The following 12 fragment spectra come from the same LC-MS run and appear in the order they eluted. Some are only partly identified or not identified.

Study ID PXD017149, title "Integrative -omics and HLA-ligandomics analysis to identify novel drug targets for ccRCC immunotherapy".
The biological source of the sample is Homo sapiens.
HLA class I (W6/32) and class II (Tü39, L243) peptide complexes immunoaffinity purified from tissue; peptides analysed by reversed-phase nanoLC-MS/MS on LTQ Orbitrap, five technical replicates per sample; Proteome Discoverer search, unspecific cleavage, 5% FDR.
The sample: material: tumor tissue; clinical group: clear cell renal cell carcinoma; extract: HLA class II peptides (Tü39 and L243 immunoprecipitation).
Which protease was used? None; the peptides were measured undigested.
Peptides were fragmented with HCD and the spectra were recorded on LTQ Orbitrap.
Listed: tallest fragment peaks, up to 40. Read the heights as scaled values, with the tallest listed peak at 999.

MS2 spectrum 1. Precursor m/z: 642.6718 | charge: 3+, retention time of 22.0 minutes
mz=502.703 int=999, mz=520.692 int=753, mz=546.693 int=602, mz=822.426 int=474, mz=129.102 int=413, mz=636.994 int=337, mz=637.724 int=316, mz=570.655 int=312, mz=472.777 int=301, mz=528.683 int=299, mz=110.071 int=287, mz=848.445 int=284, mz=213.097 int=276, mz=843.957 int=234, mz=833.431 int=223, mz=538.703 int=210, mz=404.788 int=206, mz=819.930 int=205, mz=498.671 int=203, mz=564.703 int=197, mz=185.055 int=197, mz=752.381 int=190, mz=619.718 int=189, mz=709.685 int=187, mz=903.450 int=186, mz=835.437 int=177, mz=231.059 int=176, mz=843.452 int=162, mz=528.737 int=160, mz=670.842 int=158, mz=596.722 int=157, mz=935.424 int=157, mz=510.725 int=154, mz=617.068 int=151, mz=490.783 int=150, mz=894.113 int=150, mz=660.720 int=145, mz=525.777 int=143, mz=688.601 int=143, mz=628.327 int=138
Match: TWHKRGGSLPARHQTHG (weak)
Labelled peaks:
213.10: y2
903.45: y8
819.93: y15^2+
848.45: b15-H2O^2+
636.99: precursor-NH3^3+
110.07: immonium H

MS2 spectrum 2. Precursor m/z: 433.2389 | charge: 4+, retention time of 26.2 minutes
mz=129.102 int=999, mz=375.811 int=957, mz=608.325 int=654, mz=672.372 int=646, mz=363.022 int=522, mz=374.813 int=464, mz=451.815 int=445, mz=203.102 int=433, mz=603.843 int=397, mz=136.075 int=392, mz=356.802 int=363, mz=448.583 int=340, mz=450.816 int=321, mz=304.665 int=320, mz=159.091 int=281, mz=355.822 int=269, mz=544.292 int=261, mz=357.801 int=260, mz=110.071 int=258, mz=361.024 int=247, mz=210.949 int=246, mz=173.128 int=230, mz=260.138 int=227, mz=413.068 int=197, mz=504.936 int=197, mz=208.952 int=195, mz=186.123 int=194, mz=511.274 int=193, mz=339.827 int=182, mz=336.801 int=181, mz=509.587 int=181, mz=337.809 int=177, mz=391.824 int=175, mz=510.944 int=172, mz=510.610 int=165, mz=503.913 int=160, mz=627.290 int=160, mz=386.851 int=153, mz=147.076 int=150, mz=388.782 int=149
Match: VTWHKRGGSLPARHQ (very strong)
Molecular formula: C76H120N28O19
Labelled peaks:
147.08: y1
511.27: y4
608.33: y5
304.67: y5^2+
603.84: y11^2+
672.37: y12^2+
448.58: y12^3+
510.61: y13^3+
544.29: y14^3+
173.13: a2
110.07: immonium H
159.09: immonium W
510.94: y13^3+ 13C

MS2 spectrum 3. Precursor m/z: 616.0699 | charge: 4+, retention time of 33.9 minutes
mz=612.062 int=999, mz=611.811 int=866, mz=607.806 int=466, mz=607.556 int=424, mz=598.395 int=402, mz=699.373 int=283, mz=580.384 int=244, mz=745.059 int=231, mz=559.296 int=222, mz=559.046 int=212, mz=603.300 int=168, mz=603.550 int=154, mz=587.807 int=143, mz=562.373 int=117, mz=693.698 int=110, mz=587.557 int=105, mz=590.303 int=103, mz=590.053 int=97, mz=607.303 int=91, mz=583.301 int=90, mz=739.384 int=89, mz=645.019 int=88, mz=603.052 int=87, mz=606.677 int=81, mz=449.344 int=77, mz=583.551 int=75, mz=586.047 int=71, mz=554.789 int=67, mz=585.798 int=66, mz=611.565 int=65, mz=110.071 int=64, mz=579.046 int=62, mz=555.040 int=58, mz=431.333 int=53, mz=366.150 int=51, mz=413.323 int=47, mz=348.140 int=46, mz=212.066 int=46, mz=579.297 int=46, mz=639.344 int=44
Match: NNHYDKILAHSRIRGRDQGPN (weak)
Labelled peaks:
606.68: y16^3+
645.02: y17^3+
699.37: y18^3+
745.06: y19^3+
559.05: y19^4+
587.56: y20^4+
366.15: b3
212.07: b2-NH3
348.14: b3-H2O
611.57: precursor-H2O^4+
611.81: precursor-NH3^4+
110.07: immonium H
559.30: y19^4+ 13C
587.81: y20^4+ 13C
612.06: precursor-NH3^4+ 13C

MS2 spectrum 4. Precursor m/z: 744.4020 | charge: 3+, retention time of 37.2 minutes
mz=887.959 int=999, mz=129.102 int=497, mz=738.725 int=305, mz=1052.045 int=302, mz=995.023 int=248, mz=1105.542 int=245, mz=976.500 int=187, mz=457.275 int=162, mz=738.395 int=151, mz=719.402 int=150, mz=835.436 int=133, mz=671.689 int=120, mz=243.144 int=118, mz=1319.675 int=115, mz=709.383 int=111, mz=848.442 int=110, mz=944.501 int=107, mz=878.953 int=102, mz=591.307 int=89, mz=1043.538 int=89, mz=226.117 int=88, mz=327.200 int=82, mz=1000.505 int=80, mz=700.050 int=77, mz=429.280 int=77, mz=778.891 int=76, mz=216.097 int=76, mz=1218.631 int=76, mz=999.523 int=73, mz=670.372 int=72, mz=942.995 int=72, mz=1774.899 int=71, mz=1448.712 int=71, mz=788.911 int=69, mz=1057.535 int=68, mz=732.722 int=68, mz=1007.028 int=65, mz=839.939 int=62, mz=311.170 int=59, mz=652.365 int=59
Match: KNTLPTKETIEQEKRSEIS (very strong)
Molecular formula: C94H163N27O35
Labelled peaks:
591.31: y5
719.40: y6
848.44: y7
976.50: y8
1105.54: y9
1218.63: y10
1319.68: y11
1448.71: y12
788.91: y13^2+
1774.90: y15
887.96: y15^2+
944.50: y16^2+
995.02: y17^2+
1052.05: y18^2+
243.14: b2
457.28: b4
1007.03: b17^2+
878.95: y15-H2O^2+
1043.54: y18-NH3^2+
226.12: b2-NH3
429.28: a4
738.40: precursor-H2O^3+
738.73: precursor-NH3^3+
216.10: int NT
327.20: int PTK
670.37: int PTKETI

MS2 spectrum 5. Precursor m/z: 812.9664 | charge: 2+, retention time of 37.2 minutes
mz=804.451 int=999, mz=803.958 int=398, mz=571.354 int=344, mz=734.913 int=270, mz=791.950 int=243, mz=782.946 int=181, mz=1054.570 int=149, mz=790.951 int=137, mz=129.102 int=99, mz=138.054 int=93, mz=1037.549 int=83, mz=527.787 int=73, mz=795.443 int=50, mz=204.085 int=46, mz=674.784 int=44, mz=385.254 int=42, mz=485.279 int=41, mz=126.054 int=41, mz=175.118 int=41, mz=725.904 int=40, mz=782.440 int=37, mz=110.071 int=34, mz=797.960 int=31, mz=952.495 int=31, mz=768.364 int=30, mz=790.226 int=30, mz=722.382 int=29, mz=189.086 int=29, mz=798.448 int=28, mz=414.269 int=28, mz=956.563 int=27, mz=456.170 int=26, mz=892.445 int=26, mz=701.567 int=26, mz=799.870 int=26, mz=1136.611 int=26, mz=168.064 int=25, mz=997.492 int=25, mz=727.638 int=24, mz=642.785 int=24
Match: AGTVRRQAVDVSPLR (strong)
Molecular formula: C68H121N25O21
Labelled peaks:
175.12: y1
385.25: y3
571.35: y5
485.28: b5
1054.57: b10
527.79: b10^2+
725.90: b14^2+
1037.55: b10-NH3
1136.61: b11-NH3
803.96: precursor-H2O^2+
804.45: precursor-NH3^2+

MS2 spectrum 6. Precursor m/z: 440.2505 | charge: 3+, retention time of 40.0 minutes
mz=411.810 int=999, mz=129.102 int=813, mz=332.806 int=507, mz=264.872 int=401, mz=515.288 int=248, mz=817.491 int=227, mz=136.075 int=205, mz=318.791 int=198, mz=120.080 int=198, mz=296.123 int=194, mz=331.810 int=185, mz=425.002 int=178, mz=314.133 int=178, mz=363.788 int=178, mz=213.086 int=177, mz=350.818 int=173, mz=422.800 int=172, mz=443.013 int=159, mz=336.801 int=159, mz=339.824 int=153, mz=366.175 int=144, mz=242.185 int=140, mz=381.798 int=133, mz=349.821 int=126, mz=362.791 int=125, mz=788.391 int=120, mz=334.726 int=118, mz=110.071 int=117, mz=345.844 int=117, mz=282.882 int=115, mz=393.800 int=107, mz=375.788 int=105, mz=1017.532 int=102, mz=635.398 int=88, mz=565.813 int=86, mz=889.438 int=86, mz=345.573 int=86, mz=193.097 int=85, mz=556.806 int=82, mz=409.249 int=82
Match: IKKIGYNPDTVA (strong)
Molecular formula: C60H99N15O18
Labelled peaks:
242.19: b2
817.49: b7
409.25: b7^2+
515.29: b9^2+
565.81: b10^2+
556.81: b10-H2O^2+
136.08: immonium Y

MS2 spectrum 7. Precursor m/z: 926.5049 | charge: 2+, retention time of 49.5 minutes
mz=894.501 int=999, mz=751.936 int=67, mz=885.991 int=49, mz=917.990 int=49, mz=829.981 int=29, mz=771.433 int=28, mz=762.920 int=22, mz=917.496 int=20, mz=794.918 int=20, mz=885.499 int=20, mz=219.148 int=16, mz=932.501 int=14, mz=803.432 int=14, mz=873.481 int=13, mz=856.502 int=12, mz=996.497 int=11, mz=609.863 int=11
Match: VFPSIVGRPRHQGVM[+15.9949]VG (weak)
Labelled peaks:
996.50: y9
803.43: y15^2+
856.50: b8
932.50: y9-CH4SO
771.43: y15-CH4SO^2+
794.92: y15-NH3^2+
219.15: a2
894.50: precursor-CH4SO^2+
917.50: precursor-H2O^2+
917.99: precursor-NH3^2+

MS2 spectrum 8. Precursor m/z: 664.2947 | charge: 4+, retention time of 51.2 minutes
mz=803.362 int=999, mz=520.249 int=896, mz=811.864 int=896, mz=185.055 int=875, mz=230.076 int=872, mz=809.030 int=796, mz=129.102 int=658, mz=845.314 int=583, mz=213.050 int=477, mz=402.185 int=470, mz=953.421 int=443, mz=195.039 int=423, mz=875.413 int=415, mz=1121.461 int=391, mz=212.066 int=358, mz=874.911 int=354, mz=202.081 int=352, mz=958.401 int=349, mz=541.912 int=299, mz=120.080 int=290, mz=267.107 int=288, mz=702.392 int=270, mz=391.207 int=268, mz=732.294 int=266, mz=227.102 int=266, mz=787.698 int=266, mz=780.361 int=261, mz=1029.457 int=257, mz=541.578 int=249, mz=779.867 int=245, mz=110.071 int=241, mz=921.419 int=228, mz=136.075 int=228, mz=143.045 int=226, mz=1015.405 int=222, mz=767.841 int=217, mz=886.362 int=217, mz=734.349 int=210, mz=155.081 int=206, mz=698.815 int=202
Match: DNPGVHEPGEPEFKYIGNM[+15.9949]HGNEA (strong)
Molecular formula: C114H164N32O40S
Labelled peaks:
845.31: y8
958.40: y9
1121.46: y10
698.82: y12^2+
811.86: y14^2+
541.58: y14^3+
953.42: y17^2+
809.03: y22^3+
230.08: b2
779.87: y14-CH4SO^2+
921.42: y17-CH4SO^2+
212.07: b2-H2O
213.05: b2-NH3
732.29: b7-NH3
886.36: b9-NH3
1015.41: b10-NH3
202.08: a2
155.08: int PG
227.10: int EP
267.11: int HE
391.21: int PGVH
520.25: int PGVHE
110.07: immonium H
120.08: immonium F
136.08: immonium Y
541.91: y14^3+ 13C

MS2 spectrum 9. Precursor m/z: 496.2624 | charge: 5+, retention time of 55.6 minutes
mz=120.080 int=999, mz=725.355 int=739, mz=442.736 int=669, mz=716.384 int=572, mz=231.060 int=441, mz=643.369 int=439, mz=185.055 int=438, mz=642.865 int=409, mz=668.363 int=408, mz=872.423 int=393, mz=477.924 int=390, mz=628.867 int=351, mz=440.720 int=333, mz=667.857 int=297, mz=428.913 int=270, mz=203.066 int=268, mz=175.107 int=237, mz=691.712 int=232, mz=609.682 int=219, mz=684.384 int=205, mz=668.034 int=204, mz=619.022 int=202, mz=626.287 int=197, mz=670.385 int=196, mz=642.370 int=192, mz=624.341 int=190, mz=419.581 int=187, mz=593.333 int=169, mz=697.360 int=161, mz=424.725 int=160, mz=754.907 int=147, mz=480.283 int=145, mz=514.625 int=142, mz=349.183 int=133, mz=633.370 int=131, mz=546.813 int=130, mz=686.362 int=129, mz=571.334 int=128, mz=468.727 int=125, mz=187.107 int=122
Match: DDAPRAVFPSIVGRPRHQGVM[+15.9949]VG (strong)
Molecular formula: C107H173N35O31S
Labelled peaks:
175.11: y2
754.91: y14^2+
231.06: b2
626.29: b6
725.36: b7
872.42: b8
686.36: b19^3+
203.07: a2
697.36: a7
571.33: int PRAVF
120.08: immonium F

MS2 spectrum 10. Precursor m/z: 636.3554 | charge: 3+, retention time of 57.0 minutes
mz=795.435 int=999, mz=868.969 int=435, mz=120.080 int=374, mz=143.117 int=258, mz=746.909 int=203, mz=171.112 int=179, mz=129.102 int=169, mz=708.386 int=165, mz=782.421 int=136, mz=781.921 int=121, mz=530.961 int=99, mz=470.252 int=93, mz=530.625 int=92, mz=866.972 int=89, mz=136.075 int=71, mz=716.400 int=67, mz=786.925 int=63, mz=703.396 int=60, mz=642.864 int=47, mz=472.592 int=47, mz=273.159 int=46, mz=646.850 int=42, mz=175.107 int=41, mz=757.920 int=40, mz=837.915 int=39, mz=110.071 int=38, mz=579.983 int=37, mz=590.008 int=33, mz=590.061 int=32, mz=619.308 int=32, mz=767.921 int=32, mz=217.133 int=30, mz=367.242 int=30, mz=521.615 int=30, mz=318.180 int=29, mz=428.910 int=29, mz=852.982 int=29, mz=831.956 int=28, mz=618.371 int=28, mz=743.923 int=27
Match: AVFPSIVGRPRHQGVMVG (strong)
Molecular formula: C85H139N27O21S
Labelled peaks:
175.11: y2
646.85: y12^2+
703.40: y13^2+
746.91: y14^2+
795.44: y15^2+
530.63: y15^3+
868.97: y16^2+
171.11: b2
318.18: b3
866.97: b16^2+
786.93: y15-NH3^2+
143.12: a2
110.07: immonium H
120.08: immonium F
530.96: y15^3+ 13C

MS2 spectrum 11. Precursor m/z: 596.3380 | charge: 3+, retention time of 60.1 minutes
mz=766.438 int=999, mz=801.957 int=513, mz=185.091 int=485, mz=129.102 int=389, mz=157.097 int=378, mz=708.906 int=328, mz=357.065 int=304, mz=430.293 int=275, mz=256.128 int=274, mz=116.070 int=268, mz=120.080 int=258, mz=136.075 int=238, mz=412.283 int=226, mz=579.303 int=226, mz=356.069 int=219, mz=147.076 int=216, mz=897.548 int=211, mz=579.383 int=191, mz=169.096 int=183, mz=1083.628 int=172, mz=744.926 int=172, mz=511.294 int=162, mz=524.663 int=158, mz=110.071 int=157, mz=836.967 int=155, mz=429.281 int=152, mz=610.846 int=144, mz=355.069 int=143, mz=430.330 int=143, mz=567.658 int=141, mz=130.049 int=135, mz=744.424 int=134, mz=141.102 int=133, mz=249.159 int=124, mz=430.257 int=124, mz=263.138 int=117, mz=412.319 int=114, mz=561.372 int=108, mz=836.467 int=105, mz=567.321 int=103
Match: SPAPTIHWSKLRSPLP (strong)
Molecular formula: C83H131N23O21
Labelled peaks:
116.07: y1
897.55: y8
1083.63: y9
610.85: y10^2+
766.44: y13^2+
511.29: y13^3+
801.96: y14^2+
567.32: y15^3+
185.09: b2
256.13: b3
836.47: b15^2+
708.91: y12-H2O^2+
157.10: a2
141.10: int PA-CO
169.10: int PA
110.07: immonium H
567.66: y15^3+ 13C
836.97: b15^2+ 13C

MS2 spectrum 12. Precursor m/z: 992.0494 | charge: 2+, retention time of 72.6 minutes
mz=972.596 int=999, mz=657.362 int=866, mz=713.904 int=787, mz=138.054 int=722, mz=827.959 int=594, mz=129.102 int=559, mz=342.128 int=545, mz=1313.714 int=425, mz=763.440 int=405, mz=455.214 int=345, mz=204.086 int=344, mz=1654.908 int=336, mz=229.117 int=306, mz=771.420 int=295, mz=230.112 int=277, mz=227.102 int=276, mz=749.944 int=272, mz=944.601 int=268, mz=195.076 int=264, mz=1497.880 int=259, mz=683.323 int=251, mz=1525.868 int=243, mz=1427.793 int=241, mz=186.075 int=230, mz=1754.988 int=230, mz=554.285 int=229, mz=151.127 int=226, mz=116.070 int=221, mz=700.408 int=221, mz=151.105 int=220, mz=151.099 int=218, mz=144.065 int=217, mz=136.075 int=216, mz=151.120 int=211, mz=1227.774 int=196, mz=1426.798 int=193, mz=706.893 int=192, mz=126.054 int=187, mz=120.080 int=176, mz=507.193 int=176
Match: KIGARVYALPEDLVEVNP (strong)
Molecular formula: C90H147N23O27
Labelled peaks:
116.07: y1
230.11: y2
972.60: b9
1313.71: b12
657.36: b12^2+
1426.80: b13
713.90: b13^2+
1525.87: b14
763.44: b14^2+
1654.91: b15
827.96: b15^2+
944.60: a9
1497.88: a14
227.10: int PE
229.12: int DL
342.13: int PED
455.21: int LPED
683.32: int PEDLVE
136.08: immonium Y
1427.79: b13 13C